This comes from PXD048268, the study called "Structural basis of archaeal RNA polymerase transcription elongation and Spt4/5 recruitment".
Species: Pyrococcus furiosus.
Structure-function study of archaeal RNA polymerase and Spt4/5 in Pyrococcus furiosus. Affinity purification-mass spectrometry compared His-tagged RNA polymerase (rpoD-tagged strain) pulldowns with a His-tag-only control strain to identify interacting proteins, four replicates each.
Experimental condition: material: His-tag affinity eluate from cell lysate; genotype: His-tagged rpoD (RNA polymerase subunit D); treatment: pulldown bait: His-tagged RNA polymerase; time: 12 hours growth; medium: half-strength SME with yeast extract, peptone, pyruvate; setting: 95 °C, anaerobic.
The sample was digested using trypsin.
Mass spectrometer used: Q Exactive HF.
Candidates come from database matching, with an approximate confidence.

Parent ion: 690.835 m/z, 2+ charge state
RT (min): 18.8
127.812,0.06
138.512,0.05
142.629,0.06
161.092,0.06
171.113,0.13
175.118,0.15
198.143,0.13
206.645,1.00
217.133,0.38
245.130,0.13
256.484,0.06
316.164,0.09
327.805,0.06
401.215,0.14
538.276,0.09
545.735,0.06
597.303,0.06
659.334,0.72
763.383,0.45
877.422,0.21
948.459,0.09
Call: TSPFANPQHPER - 0.90
PTMs: none; Elemental formula: C60H89N19O19; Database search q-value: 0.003; Protein: Small ribosomal subunit protein uS4 (rps4, P61993); Residues: 157-168; Species: Pyrococcus furiosus
Peak labels: y1 at 175.118; y3 at 401.215; y4 at 538.276; y6 at 763.383; y7 at 877.422; y8 at 948.459; a2 at 161.092; int. PFA at 316.164